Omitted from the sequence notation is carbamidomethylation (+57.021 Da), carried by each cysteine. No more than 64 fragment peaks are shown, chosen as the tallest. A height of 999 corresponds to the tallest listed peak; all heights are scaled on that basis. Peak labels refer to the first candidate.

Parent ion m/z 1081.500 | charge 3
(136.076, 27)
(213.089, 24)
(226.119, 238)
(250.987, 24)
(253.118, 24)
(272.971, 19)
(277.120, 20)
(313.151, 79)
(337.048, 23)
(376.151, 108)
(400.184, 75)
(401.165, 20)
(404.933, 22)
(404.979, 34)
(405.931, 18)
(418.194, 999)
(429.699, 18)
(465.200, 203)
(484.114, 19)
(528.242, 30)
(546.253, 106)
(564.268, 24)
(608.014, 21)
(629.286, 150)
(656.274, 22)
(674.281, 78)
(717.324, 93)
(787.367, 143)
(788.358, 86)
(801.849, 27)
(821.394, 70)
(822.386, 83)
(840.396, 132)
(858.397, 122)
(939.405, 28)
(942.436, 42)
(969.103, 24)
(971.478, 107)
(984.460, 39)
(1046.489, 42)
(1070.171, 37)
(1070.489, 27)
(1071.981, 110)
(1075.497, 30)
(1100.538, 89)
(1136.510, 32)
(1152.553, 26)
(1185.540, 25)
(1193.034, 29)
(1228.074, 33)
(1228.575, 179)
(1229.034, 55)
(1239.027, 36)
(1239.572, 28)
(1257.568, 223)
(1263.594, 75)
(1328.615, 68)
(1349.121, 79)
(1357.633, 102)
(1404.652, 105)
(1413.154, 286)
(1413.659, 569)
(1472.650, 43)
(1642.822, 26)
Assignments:
418.19: y4
546.25: y5 +Q
717.32: y7 +GN
788.36: y8 +A
1257.57: y12
629.29: y12^2+
1328.62: y13 +A
1472.65: y15 +GS
1071.98: y22^2+
1136.51: y23^2+ +E
1193.03: y24^2+ +L
674.28: b7
787.37: b8 +L
858.40: b9 +A
971.48: b10 +L
1100.54: b11 +E
1228.58: b13 +GA
1357.63: b14 +E
1228.07: b25^2+
1263.59: b26^2+ +A
1349.12: b28^2+ +GN
1413.15: b29^2+ +Q
400.18: y4-H2O
401.17: y4-NH3
528.24: y5-H2O
1239.57: y12-H2O
656.27: b7-H2O
840.40: b9-H2O
1404.65: b29-NH3^2+
1075.50: parent-H2O^3+
213.09: internal PD
226.12: internal QP
313.15: internal PQS
1413.66: b29^2+ isotope
Putative peptide: LAGDMGELALEGAEGQVEGSAPDKEAGNQPQSS
Reliability: 90%
PTMs: none
Monoisotopic mass: 3241.4681 Da
Intensity explained: 79%
Backbone bonds with an ion: 14 of 32
Order not fixed by the main ion series: L1-E7, G12-A13, G15-E18, G19-S20, P22-E25, G27-N28, P30-S33

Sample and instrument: The sample was taken from Homo sapiens. Note that fragmentation was by HCD.